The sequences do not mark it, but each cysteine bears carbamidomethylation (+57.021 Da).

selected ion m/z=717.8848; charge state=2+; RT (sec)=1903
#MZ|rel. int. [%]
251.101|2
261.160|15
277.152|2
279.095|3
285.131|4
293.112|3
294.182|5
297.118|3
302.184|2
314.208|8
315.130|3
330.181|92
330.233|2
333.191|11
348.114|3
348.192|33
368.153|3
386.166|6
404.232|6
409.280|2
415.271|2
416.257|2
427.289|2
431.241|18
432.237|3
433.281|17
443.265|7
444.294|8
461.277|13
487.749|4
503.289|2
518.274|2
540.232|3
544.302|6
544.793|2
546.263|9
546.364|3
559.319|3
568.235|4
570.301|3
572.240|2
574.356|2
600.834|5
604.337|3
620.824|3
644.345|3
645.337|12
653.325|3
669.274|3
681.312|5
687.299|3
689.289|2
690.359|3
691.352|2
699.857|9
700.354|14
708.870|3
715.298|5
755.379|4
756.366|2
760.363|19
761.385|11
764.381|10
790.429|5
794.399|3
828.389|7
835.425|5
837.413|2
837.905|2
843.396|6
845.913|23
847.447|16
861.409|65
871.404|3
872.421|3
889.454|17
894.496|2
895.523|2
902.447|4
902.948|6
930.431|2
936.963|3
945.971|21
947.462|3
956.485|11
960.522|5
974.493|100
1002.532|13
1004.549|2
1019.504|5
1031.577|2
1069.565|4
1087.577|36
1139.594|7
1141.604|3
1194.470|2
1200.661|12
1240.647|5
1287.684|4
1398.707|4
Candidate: FSLILTDVDHFK (0.99)
Modified residues: none
Calculated mass: 1433.7555 Da
Share of listed intensity explained: 59%
From protein: diguanylate cyclase (HNV28_36875, A0A7Y4IR32)
Protein positions: 577-588
Neutral mass: 1433.755 Da
Peak identities: 277.152 (y2-NH3); 294.182 (y2); 314.208 (int. SLI); 330.181 (b3-H2O); 348.192 (b3); 427.289 (int. SLIL); 431.241 (y3); 433.281 (a4); 443.265 (b4-H2O); 461.277 (b4); 487.749 (y8++); 544.302 (y9++); 546.263 (y4); 546.364 (a5); 574.356 (b5); 600.834 (y10++); 644.345 (y11++); 645.337 (y5); 708.870 (p-H2O++); 760.363 (y6); 790.429 (b7); 843.396 (y7-H2O); 861.409 (y7); 956.485 (y8-H2O); 974.493 (y8); 1004.549 (b9); 1069.565 (y9-H2O); 1087.577 (y9); 1141.604 (b10); 1200.661 (y10); 1287.684 (y11)
Probably co-isolated: IFSIYEGTTHIQAMDLVGR, 3+, precursor 717.70. Ions: 261.160 (b2); 444.294 (y4); 559.319 (y5); 690.359 (y6); 889.454 (y8); 1002.532 (y9); 1139.594 (y10); 1240.647 (y11); 1398.707 (y13)

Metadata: Biological source: Myxococcus xanthus. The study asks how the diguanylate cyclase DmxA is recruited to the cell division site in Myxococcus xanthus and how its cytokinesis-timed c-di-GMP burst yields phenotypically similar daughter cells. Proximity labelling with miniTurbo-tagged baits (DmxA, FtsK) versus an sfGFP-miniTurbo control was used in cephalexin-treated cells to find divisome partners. Recorded for this sample: material: cells; treatment: biotin 100 µM and cephalexin 35 µg/ml; time: 4 h; medium: 1% CTT liquid medium; extract: streptavidin enrichment of biotinylated proteins, on-bead tryptic digest. Digested with trypsin. The fragmentation method was HCD, and the measurements were made on Orbitrap Exploris 480.